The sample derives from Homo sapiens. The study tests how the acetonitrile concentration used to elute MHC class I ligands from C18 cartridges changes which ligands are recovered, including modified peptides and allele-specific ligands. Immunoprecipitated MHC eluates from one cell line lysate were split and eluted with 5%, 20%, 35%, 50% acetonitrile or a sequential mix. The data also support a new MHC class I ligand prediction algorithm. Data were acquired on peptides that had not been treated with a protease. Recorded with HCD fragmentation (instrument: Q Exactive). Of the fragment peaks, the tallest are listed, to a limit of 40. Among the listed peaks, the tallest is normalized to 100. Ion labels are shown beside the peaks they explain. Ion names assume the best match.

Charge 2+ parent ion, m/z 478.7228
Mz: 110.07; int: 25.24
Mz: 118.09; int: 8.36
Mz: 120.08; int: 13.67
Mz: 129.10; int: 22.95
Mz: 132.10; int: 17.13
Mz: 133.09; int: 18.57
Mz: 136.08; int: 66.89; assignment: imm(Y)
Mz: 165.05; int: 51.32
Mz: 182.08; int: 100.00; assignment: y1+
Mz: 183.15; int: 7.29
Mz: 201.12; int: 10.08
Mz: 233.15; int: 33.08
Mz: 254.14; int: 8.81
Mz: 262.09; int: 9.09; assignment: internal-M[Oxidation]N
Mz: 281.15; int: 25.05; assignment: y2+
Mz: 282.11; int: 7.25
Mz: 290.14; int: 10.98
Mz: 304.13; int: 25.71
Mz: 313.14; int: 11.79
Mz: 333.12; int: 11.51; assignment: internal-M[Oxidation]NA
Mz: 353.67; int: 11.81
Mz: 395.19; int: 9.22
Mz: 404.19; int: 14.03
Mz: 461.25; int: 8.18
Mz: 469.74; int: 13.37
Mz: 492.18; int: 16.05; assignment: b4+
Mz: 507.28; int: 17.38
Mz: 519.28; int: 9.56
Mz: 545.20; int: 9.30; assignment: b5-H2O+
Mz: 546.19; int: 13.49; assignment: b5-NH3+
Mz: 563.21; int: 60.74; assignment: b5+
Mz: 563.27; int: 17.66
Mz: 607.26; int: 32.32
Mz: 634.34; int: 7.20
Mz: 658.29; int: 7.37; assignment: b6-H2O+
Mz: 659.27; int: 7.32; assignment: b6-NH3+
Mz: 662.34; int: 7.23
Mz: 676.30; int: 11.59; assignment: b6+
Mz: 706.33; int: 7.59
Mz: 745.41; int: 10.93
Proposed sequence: TEM[Oxidation]NAIVY
Estimated confidence: 99%
Modified residues: oxidation on M3
Elemental formula: C41H65N9O15S
Mass error: -1.1 ppm
Source protein: Chromodomain-helicase-DNA-binding protein 6 (CHD6, Q8TD26)
Location: 532-539